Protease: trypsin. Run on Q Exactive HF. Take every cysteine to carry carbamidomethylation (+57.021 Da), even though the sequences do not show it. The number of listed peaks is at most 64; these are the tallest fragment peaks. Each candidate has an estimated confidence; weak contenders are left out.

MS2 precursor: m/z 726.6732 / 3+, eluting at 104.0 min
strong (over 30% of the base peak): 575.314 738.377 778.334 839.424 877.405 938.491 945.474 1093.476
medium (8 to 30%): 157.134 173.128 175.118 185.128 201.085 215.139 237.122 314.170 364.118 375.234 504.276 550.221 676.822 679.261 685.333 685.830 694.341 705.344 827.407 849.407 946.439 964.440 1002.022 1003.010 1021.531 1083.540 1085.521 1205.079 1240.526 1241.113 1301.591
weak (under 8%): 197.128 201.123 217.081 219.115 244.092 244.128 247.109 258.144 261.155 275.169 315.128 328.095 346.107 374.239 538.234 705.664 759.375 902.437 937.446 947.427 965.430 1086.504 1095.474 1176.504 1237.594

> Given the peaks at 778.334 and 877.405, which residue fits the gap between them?
The match is valine (V): gap 99.071, residue mass 99.068.

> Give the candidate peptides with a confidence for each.
DRYDEVVSEM[+15.9949]VTYAESLR
How sure: almost certain, 99%

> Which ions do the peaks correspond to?
173.128 = int VT-CO, 175.118 = y1, 201.085 = int AE, 201.123 = int VT, 217.081 = int SE, 219.115 = int M[+15.9949]V-CO, 244.128 = y4-NH3^2, 247.109 = int M[+15.9949]V, 346.107 = int SEM[+15.9949]-H2O, 364.118 = int SEM[+15.9949], 375.234 = y3, 504.276 = y4, 538.234 = b9-H2O^2, 550.221 = b4, 575.314 = y5, 679.261 = b5, 738.377 = y6, 778.334 = b6, 839.424 = y7, 849.407 = a7, 877.405 = b7, 938.491 = y8, 964.440 = b8, 1021.531 = y9-CH4SO, 1085.521 = y9, 1093.476 = b9, 1301.591 = y11

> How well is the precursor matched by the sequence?
We calculate m/z 726.6722, so the error is +1.4 ppm.

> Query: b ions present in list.
b4, b5, b6, b7, b8 and b9.

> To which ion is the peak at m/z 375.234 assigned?
The ion at m/z 375.234 is y3, corresponding to the last 3 residues (SLR), charge 1+.